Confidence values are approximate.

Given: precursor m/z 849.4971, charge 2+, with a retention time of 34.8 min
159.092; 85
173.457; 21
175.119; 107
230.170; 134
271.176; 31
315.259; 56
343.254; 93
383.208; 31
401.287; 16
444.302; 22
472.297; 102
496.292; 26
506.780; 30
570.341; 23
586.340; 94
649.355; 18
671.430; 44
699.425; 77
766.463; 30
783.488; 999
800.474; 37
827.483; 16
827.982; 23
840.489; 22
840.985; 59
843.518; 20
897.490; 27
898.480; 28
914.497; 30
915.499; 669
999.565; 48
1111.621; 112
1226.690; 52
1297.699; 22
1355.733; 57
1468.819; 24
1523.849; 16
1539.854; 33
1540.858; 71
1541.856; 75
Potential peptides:
1) [+229.1629]-LENITDPVWLLR: 99%
Modified residues: a TMT 6/10/11-plex tag on the N-terminus
Calculated mass: 1696.9715 Da
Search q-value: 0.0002
Protein: T-complex protein 11 homolog (TCP11, Q8WWU5)
Location: 182-193
Organism: Homo sapiens
Observed mass: 1696.980 Da
Order not fixed by the main ion series: P7-V8
Identified fragments:
- y1, 175.119
- y3, 401.287
- y6, 783.488
- y8, 999.565
- y10, 1226.690
- y11, 1355.733
- b1, 343.254
- b2, 472.297
- b3, 586.340
- b4, 699.425
- b5, 800.474
- b6, 915.499
- b8, 1111.621
- b9, 1297.699
- y2-NH3, 271.176
- y4-NH3, 570.341
- y6-NH3, 766.463
- b6-H2O, 897.490
- b6-NH3, 898.480
- a1, 315.259
- a2, 444.302
- a4, 671.430
- p-H2O++, 840.489
- p-NH3++, 840.985
- int. PVW, 383.208
- int. PVWL, 496.292
- imm(W), 159.092
- tag ion, 230.170

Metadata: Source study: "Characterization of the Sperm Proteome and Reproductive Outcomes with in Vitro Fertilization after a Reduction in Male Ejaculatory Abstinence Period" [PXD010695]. The sample derives from Homo sapiens. Conditions of this sample: material: sperm from semen; clinical group: normal. The peptides result from digestion with trypsin. Spectra from Orbitrap Fusion, fragmentation method HCD.